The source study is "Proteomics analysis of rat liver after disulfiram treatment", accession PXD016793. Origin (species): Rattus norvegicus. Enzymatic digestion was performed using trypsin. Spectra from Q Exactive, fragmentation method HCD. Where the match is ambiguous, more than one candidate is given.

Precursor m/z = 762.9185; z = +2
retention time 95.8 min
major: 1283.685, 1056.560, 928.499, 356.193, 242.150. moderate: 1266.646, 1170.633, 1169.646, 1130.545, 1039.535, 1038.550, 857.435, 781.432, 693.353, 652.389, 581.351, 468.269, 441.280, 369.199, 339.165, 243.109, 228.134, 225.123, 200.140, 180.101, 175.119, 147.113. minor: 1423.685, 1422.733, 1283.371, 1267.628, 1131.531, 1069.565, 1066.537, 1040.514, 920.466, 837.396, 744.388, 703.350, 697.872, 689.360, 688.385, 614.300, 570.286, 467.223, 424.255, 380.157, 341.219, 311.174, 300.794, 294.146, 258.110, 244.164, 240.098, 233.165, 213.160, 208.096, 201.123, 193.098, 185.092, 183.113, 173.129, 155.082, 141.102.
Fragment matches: 175.119: y1 | 369.199: y3 | 468.269: y4 | 581.351: y5 | 652.389: y6 | 781.432: y7 | 928.499: y8 | 1056.560: y9 | 1169.646: y10 | 1283.685: y11 | 242.150: b2 | 356.193: b3 | 1038.550: y9-H2O | 1039.535: y9-NH3 | 225.123: b2-NH3 | 339.165: b3-NH3 | 200.140: internal NI-CO | 213.160: internal IV | 228.134: internal NI | 243.109: internal QN | 341.219: internal AIVG
Shortlist:
  IQNIQFEAIVGHR (very strong, 99%)
PTMs: none
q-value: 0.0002
Source protein: 17-beta-hydroxysteroid dehydrogenase 13 (Hsd17b13, Q5M875)
Order not fixed by the main ion series: I1-Q2, G11-H12